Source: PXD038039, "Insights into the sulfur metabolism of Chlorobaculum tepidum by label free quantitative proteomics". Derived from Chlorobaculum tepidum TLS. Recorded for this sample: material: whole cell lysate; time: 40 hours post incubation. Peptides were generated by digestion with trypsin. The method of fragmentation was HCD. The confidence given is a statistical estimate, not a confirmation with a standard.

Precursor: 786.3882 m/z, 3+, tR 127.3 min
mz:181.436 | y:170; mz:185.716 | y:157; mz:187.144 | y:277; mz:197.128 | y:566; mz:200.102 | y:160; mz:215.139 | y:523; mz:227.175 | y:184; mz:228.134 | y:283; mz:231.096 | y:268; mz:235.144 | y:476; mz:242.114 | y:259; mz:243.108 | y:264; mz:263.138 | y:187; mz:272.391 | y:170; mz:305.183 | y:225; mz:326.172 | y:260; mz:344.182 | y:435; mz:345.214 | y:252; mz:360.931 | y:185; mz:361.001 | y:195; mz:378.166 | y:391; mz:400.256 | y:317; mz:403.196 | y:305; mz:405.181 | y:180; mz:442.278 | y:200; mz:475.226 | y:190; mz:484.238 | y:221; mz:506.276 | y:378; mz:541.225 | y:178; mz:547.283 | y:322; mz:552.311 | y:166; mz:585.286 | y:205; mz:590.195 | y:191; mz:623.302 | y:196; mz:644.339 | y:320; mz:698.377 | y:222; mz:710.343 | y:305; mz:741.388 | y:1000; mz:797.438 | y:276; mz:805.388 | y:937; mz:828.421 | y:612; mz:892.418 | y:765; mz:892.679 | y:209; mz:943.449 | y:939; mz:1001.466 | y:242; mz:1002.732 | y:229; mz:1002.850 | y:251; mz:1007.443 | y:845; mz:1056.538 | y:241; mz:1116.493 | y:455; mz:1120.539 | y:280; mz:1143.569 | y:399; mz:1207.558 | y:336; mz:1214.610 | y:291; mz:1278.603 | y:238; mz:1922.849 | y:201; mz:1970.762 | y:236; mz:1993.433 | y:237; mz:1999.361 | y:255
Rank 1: ITELTGTVYTASLDSPSDIAM(ox)R
Assignment confidence: highly likely
Elemental formula: C100H165N25O38S
Calculated mass: 2356.1468 Da
Mass error: -1.7 ppm
Matched intensity: 55%
Backbone bonds with an ion: 9 of 21
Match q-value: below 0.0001
Protein: Alanine--tRNA ligase (alaS, Q8KG04)
Neutral mass: 2356.143 Da
Matched peaks:
741.388 y7-64
943.449 y9-64
805.388 y7
1007.443 y9
892.418 y8
828.421 y8-64
197.128 b2-18
215.139 b2
344.182 b3
1143.569 y11-64
506.276 y4
1207.558 y11
644.339 y6-64
403.196 y7^2
1120.539 y10
187.144 a2
797.438 b8-18
326.172 b3-18
1056.538 y10-64
1278.603 y12
698.377 b7-18
484.238 int(PSDIA)
442.278 y4-64
Probably co-isolated: VYDYVGWQNIDGAYYNQTGK (3+), giving b2 263.138, y3 305.183, b3 378.166, b4 541.225, y5 547.283, y6 710.343, y9 1001.466, y10 1116.493